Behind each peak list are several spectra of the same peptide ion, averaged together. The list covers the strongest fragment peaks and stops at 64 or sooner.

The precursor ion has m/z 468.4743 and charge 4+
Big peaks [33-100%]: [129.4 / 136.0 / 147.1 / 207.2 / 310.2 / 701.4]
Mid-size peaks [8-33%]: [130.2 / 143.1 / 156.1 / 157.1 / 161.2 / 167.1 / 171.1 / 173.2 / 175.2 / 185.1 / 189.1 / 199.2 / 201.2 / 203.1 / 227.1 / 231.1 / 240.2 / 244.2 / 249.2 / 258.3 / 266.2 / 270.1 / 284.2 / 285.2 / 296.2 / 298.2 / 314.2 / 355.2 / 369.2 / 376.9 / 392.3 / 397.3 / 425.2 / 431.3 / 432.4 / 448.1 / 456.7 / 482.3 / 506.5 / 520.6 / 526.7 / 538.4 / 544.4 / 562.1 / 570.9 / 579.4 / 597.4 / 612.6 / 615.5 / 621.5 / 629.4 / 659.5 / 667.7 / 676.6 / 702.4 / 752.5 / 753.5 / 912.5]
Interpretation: TSSPEQTEVC[+57.0215]HAIFHK (prob. 0.99)
Chemical formula: C80H123N23O27S; Share of listed intensity explained: 27%; Bonds covered: 11 of 15
Annotated peaks: 147.1 is y_1 | 161.2 is a_2 | 171.1 is b_2-H2O | 189.1 is b_2 | 266.2 is y_2-H2O | 284.2 is y_2 | 355.2 is b_4-H2O | 431.3 is y_3 | 506.5 is y_8(2+) | 544.4 is y_4 | 570.9 is y_9(2+) | 597.4 is y_5-H2O | 615.5 is y_5 | 621.5 is y_10(2+) | 752.5 is y_6 | 753.5 is y_6 13C | 912.5 is y_7

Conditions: The sample was taken from Zea mays. Fragmentation was done with HCD. Low-resolution MS/MS; allow 0.5 m/z on fragment masses.